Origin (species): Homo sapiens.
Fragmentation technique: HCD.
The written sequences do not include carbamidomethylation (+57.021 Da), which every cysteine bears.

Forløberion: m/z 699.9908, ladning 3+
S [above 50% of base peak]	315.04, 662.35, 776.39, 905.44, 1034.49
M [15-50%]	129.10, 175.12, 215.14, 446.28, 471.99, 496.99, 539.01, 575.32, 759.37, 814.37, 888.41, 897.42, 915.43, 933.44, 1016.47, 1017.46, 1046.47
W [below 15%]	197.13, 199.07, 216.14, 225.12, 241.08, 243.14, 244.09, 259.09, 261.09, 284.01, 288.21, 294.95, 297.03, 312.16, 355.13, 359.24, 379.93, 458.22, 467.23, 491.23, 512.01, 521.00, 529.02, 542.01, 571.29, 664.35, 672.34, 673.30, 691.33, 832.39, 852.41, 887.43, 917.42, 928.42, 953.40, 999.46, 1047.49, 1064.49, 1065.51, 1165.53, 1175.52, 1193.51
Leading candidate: (+42.01)-LSSKMQDTMEENSESALR (0.99)
Intensity explained: 65%
Source protein: Tyrosine-protein phosphatase non-receptor type 2 (PTPN2, P17706)
Residues: 333-350
Taxon: Homo sapiens
Observed mass: 2096.951 Da
Ion assignments: y1+ at 175.12; y2+ at 288.21; y3+ at 359.24; y4+ at 446.28; y5+ at 575.32; y6+ at 662.35; y7+ at 776.39; y8+ at 905.44; y9+ at 1034.49; y10+ at 1165.53; y16++ at 928.42; b2+ at 243.14; b7+ at 832.39; b8+ at 933.44; b8++ at 467.23; b9+ at 1064.49; y7-NH3+ at 759.37; y8-H2O+ at 887.43; y8-NH3+ at 888.41; y9-H2O+ at 1016.47; y9-NH3+ at 1017.46; b2-H2O+ at 225.12; b3-H2O+ at 312.16; b5-H2O+ at 571.29; b8-H2O+ at 915.43; b8-H2O++ at 458.22; b9-H2O+ at 1046.47; b10-H2O+ at 1175.52; a2+ at 215.14; int SK at 216.14; int EE-H2O at 241.08; int QD at 244.09; int EE at 259.09; int ME at 261.09